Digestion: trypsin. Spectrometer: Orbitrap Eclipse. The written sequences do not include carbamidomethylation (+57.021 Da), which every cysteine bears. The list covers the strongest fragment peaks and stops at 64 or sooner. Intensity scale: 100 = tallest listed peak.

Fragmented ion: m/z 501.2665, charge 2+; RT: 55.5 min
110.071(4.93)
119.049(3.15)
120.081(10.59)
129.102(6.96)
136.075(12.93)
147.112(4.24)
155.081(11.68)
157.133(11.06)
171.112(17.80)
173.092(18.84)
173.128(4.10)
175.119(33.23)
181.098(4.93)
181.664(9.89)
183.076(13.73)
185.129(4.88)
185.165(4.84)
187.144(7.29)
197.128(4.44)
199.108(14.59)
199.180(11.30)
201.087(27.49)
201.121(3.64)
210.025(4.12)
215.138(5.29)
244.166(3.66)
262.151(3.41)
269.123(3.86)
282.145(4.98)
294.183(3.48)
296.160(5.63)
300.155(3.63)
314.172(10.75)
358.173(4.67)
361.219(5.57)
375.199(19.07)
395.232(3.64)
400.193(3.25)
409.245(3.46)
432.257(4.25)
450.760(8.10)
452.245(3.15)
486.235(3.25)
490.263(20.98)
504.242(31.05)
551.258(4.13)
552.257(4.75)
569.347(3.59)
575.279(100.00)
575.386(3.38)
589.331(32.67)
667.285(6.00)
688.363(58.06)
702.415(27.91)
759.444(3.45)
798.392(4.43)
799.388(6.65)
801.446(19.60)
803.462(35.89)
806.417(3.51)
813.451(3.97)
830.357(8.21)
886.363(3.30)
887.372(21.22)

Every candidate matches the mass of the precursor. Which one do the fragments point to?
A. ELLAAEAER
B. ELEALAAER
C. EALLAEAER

C, which is EALLAEAER.

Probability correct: 99%
Matched peaks: 157.133 [int AL-CO]; 173.092 [a(2)]; 175.119 [y(1)]; 183.076 [b(2)-H2O]; 185.129 [int AL]; 201.087 [b(2)]; 296.160 [b(3)-H2O]; 314.172 [b(3)]; 358.173 [y(3)-NH3]; 375.199 [y(3)]; 409.245 [b(4)-H2O]; 486.235 [y(4)-H2O]; 504.242 [y(4)]; 575.279 [y(5)]; 688.363 [y(6)]; 801.446 [y(7)]